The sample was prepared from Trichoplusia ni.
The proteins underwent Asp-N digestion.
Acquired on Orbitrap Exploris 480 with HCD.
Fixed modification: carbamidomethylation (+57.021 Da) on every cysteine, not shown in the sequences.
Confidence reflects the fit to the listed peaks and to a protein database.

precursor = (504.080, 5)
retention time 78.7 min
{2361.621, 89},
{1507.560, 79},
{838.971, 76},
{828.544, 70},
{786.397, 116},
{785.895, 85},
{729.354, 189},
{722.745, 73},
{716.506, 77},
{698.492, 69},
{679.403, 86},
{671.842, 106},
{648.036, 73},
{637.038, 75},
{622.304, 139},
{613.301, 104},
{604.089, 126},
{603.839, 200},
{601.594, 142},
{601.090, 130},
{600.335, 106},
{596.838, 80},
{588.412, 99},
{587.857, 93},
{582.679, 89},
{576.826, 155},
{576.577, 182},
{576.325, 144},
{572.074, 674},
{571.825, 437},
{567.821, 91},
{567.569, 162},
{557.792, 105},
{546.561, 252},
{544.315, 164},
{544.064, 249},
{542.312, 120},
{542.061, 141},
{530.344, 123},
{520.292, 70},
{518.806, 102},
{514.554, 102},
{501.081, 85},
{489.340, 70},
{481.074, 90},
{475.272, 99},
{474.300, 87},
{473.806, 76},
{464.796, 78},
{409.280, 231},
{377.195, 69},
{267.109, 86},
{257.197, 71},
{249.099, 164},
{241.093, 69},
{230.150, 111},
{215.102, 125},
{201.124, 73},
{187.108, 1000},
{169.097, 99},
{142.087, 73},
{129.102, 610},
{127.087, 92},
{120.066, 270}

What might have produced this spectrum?
DVEHKYARITEDLETKVKKLT
Probability correct: 0.99
Close rivals: none

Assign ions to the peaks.
120.066 y1 | 187.108 a2 | 215.102 b2 | 409.280 y7++ | 464.796 y8-H2O++ | 473.806 y8++ | 481.074 y20^5 | 489.340 y4 | 530.344 y9++ | 587.857 y10++ | 588.412 y5 | 671.842 b11++ | 679.403 y17+++ | 698.492 y6-H2O | 716.506 y6 | 729.354 b12++ | 785.895 b13++ | 786.397 b13++ 13C